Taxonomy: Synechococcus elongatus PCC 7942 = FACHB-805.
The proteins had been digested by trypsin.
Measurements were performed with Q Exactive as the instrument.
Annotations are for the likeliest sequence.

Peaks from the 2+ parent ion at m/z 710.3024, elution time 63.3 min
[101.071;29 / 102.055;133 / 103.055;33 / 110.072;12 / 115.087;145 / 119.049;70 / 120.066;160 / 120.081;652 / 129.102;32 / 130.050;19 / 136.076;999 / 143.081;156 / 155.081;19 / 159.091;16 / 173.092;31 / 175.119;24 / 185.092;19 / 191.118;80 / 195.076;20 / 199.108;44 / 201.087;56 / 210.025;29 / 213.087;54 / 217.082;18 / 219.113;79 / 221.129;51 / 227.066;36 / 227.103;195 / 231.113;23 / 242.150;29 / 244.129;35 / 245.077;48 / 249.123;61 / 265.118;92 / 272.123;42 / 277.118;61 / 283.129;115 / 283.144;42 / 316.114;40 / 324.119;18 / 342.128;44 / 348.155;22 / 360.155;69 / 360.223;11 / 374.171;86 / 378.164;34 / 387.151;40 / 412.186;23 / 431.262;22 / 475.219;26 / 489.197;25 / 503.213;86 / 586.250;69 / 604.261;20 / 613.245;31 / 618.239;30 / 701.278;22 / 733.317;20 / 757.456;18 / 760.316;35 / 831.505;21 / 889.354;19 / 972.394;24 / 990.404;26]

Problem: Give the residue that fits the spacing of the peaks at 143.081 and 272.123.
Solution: The step is 129.042; glutamate (E) has residue mass 129.043 and matches it.

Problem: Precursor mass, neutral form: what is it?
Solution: Mass (neutral) 1418.590 Da, computed as (m/z − 1.00728) × 2.

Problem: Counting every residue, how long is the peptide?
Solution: 12 residues long.

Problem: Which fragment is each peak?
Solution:
120.066	y1 +T
283.129	y2 +Y
143.081	b2 +AA
272.123	b3 +E
387.151	b4 +D
613.245	b6 +PE
760.316	b7 +F
889.354	b8 +E
990.404	b9 +T
102.055	y1-H2O
265.118	y2-H2O
412.186	y3-H2O
972.394	b9-H2O
115.087	a2
244.129	a3
173.092	internal AE-CO
185.092	internal DP-CO
199.108	internal PE-CO
201.087	internal AE
213.087	internal DP
217.082	internal ED-CO
221.129	internal TF-CO
227.066	internal ED-H2O
227.103	internal PE
231.113	internal TF-H2O
245.077	internal ED
249.123	internal TF
277.118	internal EF
316.114	internal AED
324.119	internal EDP-H2O
342.128	internal EDP
360.155	internal FET-H2O
374.171	internal PEF
378.164	internal FET
489.197	internal DPEF
503.213	internal PEFE
604.261	internal PEFET
120.081	Imm-F
136.076	Imm-Y

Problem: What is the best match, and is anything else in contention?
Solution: AAEDPEFETFYT - 0.99